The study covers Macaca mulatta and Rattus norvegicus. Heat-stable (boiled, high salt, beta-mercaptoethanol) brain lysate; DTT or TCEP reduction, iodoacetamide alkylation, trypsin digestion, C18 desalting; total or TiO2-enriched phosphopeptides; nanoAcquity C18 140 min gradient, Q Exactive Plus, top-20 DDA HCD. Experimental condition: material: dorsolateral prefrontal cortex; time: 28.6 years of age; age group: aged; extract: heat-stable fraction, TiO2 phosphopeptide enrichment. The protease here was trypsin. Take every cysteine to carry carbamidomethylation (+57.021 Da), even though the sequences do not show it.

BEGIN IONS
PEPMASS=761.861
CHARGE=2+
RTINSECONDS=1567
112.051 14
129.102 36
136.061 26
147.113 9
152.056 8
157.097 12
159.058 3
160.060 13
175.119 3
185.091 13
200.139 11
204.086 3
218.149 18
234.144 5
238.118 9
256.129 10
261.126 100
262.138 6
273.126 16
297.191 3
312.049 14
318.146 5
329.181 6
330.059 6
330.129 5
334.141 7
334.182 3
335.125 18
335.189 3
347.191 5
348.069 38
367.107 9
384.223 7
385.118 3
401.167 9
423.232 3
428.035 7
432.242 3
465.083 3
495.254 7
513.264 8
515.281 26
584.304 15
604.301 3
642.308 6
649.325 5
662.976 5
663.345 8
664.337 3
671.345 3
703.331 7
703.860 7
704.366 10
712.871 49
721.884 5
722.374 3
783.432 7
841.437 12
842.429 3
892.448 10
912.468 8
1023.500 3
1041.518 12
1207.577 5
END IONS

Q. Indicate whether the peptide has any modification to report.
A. Reportable modification: yes; phosphorylation on S9.

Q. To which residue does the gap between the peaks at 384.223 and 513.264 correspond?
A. The gap comes to 129.041. The residue that fits is glutamate (E), residue mass 129.043.

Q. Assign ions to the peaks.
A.
y1+ +K	147.113
y2+ +A	218.149
y3+ +E	347.191
y5+ +PA	515.281
b2+ +SP	185.091
b3+ +A	256.129
b4+ +K	384.223
b5+ +E	513.264
b6+ +E	642.308
b8+ +AK	841.437
y1-H2O+	129.102
y2-H2O+	200.139
y3-H2O+	329.181
y6-H3PO4+	584.304
y8-H3PO4+	783.432
y9-H3PO4+	912.468
y10-H3PO4+	1041.518
b3-H2O+	238.118
b5-H2O+	495.254
b12-H3PO4++	604.301
a2+	157.097
prec-H3PO4++	712.871
PAK internal	297.191
EEA internal	330.129

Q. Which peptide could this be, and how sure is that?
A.
1. SPAKEEAKS(ph)PAEAK: 99%